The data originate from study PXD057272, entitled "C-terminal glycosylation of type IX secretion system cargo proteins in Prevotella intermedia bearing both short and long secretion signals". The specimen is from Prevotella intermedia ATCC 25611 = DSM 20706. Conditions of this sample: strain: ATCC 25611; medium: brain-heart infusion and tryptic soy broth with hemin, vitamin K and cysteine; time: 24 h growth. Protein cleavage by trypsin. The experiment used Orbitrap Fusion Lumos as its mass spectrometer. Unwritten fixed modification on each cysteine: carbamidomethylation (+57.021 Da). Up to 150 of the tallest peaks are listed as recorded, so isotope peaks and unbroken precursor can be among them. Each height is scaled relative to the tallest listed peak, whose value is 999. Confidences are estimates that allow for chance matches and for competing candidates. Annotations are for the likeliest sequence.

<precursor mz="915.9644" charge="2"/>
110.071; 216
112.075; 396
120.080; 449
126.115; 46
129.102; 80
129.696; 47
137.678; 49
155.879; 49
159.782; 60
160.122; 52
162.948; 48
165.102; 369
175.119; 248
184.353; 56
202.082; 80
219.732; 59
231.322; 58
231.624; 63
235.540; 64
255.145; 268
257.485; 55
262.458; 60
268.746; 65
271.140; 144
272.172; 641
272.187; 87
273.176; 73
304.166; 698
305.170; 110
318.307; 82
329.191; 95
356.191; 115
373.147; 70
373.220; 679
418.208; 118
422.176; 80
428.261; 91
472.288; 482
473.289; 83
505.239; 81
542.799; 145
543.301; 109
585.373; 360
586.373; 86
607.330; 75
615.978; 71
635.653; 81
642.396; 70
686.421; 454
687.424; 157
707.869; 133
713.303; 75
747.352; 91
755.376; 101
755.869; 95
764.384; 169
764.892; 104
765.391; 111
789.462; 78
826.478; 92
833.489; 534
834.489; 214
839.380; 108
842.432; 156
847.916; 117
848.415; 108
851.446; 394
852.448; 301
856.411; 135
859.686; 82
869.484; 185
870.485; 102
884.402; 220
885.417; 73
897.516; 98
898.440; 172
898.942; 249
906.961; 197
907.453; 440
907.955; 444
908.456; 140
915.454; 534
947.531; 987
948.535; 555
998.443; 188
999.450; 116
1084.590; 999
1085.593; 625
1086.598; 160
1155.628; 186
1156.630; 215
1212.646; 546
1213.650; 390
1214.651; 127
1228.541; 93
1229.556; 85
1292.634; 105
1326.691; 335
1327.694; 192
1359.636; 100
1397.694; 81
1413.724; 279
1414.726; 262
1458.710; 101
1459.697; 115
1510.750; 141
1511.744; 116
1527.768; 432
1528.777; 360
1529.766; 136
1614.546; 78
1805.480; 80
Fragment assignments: 175.119 (y1 +R) | 272.172 (y2 +P) | 373.220 (y3 +T) | 472.288 (y4 +V) | 585.373 (y5 +I) | 686.421 (y6 +T) | 833.489 (y7 +F) | 947.531 (y8 +N) | 1084.590 (y9 +H) | 542.799 (y9 2+) | 1155.628 (y10 +A) | 1212.646 (y11 +G) | 1326.691 (y12 +N) | 1413.724 (y13 +S) | 1527.768 (y14 +N) | 764.384 (y14 2+) | 842.432 (y15 2+ +K[Formyl]) | 304.166 (b2 +FK[Formyl]) | 418.208 (b3 +N) | 505.239 (b4 +S) | 884.402 (b8) | 998.443 (b9 +N) | 1359.636 (b12 +FTI) | 1458.710 (b13 +V) | 255.145 (y2-NH3) | 356.191 (y3-NH3) | 1510.750 (y14-NH3) | 755.376 (y14-H2O 2+) | 1228.541 (b11-H2O) | 856.411 (a8) | 906.961 (parent-H2O 2+) | 907.453 (parent-NH3 2+) | 202.082 (NS internal) | 271.140 (K[Formyl]N internal) | 373.147 (NSNG internal) | 110.071 (immonium H) | 120.080 (immonium F) | 273.176 (y2 iso1) | 305.170 (b2 iso1) | 473.289 (y4 iso1) | 543.301 (y9 2+ iso1) | 586.373 (y5 iso1) | 687.424 (y6 iso1) | 764.892 (y14 2+ iso1) | 765.391 (y14 2+ iso2) | 834.489 (y7 iso1) | 907.955 (parent-NH3 2+ iso1) | 908.456 (parent-NH3 2+ iso2) | 948.535 (y8 iso1) | 999.450 (b9 iso1) | 1085.593 (y9 iso1) | 1086.598 (y9 iso2) | 1156.630 (y10 iso1) | 1213.650 (y11 iso1) | 1214.651 (y11 iso2) | 1327.694 (y12 iso1) | 1414.726 (y13 iso1) | 1511.744 (y14-NH3 iso1) | 1528.777 (y14 iso1)
Peptide candidates: {"FK[Formyl]NSNGAHNFTIVTPR": 0.90}
Chemical formula: C81H123N25O24 | Theoretical neutral mass: 1829.9173 Da | Matched intensity: 73% | Measured neutral mass: 1829.914 Da | Stretches of unproven order: none